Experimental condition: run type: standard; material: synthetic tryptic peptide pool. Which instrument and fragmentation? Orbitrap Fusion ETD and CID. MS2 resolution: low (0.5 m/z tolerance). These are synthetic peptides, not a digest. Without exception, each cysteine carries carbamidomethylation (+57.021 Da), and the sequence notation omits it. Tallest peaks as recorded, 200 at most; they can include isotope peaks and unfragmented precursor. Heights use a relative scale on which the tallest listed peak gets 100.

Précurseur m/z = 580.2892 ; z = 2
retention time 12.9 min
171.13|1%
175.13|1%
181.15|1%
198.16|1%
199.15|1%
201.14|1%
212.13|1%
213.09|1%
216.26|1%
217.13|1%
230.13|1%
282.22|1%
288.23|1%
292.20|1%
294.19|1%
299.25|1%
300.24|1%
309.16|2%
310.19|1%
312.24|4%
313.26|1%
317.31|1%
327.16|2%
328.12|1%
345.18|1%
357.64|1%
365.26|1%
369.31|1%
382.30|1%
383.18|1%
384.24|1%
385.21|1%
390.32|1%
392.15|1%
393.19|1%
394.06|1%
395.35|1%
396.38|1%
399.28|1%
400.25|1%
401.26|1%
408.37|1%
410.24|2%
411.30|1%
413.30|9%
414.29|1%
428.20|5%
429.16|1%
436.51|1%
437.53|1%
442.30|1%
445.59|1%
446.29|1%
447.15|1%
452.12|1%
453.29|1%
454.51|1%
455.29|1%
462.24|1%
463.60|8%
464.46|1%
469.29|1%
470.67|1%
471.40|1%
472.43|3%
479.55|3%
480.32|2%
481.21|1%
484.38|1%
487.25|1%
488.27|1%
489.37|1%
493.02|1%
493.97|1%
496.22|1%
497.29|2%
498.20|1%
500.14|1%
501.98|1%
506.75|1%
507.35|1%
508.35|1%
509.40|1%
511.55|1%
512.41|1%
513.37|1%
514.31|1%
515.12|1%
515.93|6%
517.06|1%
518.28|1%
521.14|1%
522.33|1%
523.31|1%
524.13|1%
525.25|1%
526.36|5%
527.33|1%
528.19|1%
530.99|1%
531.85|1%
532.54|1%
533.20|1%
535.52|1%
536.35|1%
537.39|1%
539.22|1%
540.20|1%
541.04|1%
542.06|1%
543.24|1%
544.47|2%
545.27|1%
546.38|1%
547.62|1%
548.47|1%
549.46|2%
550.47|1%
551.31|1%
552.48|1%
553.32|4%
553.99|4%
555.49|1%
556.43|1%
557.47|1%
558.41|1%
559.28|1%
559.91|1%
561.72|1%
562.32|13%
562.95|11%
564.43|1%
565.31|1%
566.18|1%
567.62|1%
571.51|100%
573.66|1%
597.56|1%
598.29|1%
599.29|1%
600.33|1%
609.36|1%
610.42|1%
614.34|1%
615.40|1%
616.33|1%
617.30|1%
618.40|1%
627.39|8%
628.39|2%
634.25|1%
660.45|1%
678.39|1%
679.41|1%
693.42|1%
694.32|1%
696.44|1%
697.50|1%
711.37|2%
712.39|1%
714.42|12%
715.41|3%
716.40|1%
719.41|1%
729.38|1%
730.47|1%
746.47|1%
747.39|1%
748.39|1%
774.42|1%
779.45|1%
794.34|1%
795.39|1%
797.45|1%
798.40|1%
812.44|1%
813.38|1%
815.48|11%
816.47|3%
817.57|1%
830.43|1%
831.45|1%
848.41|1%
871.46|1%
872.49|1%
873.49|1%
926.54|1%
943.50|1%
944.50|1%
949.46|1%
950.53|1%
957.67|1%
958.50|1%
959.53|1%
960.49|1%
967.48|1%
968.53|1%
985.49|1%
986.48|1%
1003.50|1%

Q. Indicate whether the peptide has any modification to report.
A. No, nothing to report.

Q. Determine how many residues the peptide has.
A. Peptide length = 10 residues.

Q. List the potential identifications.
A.
1. ESQTSTLTHR, probability 99%

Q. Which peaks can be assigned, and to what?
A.
- 312.24: y2
- 327.16: b3-H2O
- 413.30: y3
- 414.29: y3 iso1
- 428.20: b4-H2O
- 429.16: b4-H2O iso1
- 472.43: y8^2
- 515.93: y9^2
- 526.36: y4
- 527.33: y4 iso1
- 571.51: precursor-H2O^2
- 627.39: y5
- 628.39: y5 iso1
- 714.42: y6
- 715.41: y6 iso1
- 815.48: y7
- 816.47: y7 iso1

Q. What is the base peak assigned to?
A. m/z 571.51 is due to precursor-H2O^2, that is, the whole peptide after loss of water.